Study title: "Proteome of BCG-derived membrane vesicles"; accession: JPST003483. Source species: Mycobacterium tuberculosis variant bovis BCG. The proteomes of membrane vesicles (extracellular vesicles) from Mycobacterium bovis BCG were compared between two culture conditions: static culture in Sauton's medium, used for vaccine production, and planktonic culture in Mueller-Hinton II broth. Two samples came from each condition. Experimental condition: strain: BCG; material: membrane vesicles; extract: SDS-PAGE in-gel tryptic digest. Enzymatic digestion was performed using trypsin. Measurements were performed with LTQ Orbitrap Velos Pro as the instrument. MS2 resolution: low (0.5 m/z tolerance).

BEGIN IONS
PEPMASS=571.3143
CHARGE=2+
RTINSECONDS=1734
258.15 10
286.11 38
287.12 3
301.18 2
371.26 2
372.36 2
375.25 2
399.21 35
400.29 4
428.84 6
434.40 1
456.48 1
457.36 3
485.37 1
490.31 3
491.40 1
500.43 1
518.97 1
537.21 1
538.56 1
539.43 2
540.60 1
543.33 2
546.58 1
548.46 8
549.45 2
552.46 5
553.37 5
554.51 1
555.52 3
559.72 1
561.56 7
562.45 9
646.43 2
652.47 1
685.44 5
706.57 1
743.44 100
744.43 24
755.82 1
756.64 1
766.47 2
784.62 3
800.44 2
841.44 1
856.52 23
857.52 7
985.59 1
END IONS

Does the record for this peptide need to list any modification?
Yes, it bears carbamidomethylation on the N-terminus.

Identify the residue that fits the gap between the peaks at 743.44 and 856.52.
A difference of 113.08 is observed; it matches leucine or isoleucine (L/I), residue mass 113.08.

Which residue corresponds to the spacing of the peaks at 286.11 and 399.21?
They sit 113.10 apart, and that matches leucine or isoleucine (L/I) (residue mass 113.08).

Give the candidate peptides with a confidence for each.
{"(cam)-VEIPGVDTVR": 0.85, "anything else": 0.15}

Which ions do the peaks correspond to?
y7 (743.44), b2 (286.11), b3 (399.21), y7 13C (744.43), y8 (856.52), a2 (258.15), prec-H2O++ (562.45), y8 13C (857.52), y8++ (428.84), b5 (553.37), b3 13C (400.29), y4 (490.31), a3 (371.26), y6 (646.43), b5 13C (554.51)

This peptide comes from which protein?
Bacterioferritin BfrB (bfrB, P9WNE5), residues 73 to 82.